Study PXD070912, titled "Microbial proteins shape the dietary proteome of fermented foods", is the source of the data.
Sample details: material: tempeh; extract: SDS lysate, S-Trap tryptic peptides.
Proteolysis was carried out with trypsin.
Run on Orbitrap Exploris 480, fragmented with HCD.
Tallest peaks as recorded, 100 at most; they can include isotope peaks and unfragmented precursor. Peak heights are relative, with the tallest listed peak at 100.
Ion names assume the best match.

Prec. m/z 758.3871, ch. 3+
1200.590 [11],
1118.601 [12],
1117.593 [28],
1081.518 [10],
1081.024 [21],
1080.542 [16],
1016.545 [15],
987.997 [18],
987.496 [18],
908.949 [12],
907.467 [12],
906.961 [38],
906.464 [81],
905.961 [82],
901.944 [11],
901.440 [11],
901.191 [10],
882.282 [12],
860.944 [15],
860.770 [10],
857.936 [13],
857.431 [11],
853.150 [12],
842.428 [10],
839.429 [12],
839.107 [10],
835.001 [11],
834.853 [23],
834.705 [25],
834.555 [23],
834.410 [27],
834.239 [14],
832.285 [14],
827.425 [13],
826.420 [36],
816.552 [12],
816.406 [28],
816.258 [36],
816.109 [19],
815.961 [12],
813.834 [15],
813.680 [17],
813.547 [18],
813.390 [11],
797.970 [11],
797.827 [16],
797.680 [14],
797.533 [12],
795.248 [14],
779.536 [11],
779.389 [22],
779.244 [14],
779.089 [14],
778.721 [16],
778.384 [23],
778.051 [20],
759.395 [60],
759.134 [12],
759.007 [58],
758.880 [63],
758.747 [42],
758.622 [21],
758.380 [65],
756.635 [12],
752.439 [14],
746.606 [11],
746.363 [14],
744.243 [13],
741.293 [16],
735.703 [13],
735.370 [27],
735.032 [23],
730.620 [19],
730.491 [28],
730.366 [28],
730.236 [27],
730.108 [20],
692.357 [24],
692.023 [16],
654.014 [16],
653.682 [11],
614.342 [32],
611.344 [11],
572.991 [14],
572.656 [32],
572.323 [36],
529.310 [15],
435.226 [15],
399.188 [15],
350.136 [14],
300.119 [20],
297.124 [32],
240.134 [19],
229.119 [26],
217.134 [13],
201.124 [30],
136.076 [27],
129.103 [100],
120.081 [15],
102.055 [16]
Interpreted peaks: y(5) at 614.342 | y(7) +PN(+0.98) at 826.420 | y(10) +MDK at 1200.590 | y(15)++ at 857.431 | y(16)++ +P at 905.961 | y(17)++ +Y at 987.496 | imm Y at 136.076 | y(7) 13C at 827.425 | y(15)++ 13C at 857.936 | y(16)++ 13C at 906.464 | y(16)++ 13C2 at 906.961 | y(16)++ 13C3 at 907.467 | y(17)++ 13C at 987.997
Peptide: INAYPSVDLVMDKPN(+0.98)GPVWR selected as M+1
Conf.: highly likely, 85%
Could also be: none of these [less likely, 15%]
Modifications: deamidation on N15; Calculated mass: 2271.1358 Da; Backbone bonds with an ion: 6 of 19; Precursor neutral mass: 2272.139 Da (M+1 peak)